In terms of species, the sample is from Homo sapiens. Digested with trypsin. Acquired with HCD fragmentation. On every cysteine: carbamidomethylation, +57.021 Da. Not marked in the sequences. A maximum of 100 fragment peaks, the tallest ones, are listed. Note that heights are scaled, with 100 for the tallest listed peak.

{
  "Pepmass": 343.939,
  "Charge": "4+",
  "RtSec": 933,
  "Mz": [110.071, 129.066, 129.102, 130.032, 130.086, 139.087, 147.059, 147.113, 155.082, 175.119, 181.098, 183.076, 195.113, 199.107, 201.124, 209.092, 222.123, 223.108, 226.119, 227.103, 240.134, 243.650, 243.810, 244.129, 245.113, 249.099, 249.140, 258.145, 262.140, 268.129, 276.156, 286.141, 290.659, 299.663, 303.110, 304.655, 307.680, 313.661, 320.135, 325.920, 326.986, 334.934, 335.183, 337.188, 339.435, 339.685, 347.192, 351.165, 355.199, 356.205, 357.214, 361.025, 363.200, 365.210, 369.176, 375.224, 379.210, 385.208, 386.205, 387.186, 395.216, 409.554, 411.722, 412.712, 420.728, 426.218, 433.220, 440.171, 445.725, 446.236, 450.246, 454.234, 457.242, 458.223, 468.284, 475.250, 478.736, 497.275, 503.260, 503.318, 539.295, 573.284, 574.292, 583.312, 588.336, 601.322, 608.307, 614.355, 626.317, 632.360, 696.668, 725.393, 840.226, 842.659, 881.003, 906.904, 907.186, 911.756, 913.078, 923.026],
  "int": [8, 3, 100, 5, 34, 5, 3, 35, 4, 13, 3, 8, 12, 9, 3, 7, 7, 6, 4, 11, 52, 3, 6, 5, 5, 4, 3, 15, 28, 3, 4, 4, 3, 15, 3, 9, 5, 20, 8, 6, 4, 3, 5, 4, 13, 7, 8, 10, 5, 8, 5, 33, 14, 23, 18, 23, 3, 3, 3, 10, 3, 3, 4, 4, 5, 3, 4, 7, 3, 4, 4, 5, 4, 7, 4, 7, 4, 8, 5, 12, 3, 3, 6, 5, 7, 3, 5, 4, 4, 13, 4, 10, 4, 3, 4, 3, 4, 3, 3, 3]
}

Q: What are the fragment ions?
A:
y1	147.113
y2	262.140
y3	375.224
y4	503.318
y5	632.360
y6^2	365.210
y6^3	243.810
b2	258.145
b3	387.186
y1-H2O	129.102
y1-NH3	130.086
y2-H2O	244.129
y2-NH3	245.113
y3-H2O	357.214
y4-NH3^2	243.650
y5-H2O	614.355
y5-H2O^2	307.680
y6-H2O^2	356.205
y7-H2O^2	420.728
b2-H2O	240.134
b3-H2O	369.176
b4-H2O	497.275
b4-H2O^2	249.140
b5-H2O	626.317
b5-H2O^2	313.661
precursor-H2O^4	339.435
precursor-NH3^4	339.685
EP-CO internal	199.107
EP-H2O internal	209.092
EP internal	227.103
KEP-H2O internal	337.188
KEP internal	355.199
PEKL internal	468.284
PEKLD internal	583.312

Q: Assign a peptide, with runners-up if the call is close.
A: EKEKEPEKLDK - secure, 99%

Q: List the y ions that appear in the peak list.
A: y1, y2, y3, y4, y5 and y6.

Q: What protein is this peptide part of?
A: Splicing factor 3B subunit 2 (SF3B2, Q13435), residues 402 to 412.

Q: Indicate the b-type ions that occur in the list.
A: b2 and b3.